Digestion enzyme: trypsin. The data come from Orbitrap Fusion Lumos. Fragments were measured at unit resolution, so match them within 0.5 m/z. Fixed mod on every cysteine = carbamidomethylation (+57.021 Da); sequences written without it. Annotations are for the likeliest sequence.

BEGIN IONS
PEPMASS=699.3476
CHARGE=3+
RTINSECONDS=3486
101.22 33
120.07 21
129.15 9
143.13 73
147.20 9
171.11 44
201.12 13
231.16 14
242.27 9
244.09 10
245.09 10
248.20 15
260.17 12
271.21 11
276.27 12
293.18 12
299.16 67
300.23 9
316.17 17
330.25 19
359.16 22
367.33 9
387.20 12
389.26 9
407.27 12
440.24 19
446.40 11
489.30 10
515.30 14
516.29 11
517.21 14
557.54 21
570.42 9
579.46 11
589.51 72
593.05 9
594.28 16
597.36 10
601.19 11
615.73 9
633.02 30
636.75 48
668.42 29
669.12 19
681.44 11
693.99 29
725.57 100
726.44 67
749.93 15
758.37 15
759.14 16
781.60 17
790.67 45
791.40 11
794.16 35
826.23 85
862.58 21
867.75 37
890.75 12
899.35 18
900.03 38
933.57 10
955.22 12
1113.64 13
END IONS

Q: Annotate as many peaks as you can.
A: {"120.07": "immonium F", "143.13": "a2", "147.20": "y1", "171.11": "b2", "244.09": "y2-18", "271.21": "a3", "299.16": "b3", "359.16": "y3", "489.30": "a5", "515.30": "y4", "517.21": "b5", "589.51": "y10^2+", "633.02": "y11^2+", "668.42": "y12^2+", "725.57": "y6", "790.67": "y14^2+", "791.40": "b15^2+", "826.23": "y15^2+", "862.58": "y7", "899.35": "y16^2+", "933.57": "y8"}

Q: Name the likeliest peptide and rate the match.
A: GLQFAEDASPM[+15.9949]AHPIRPDK
Estimated probability: 0.99
Other candidates: none found

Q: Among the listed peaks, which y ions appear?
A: y1, y3, y4, y6, y7, y8, y10, y11, y12, y14, y15 and y16.

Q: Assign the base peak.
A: You are looking at y6 at m/z 725.57, which corresponds to the last 6 residues (PIRPDK), charge 1+.

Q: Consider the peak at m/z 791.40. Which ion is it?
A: The signal at m/z 791.40 corresponds to b15^2+, namely the first 15 residues (GLQFAEDASPMAHPI), charge 2+.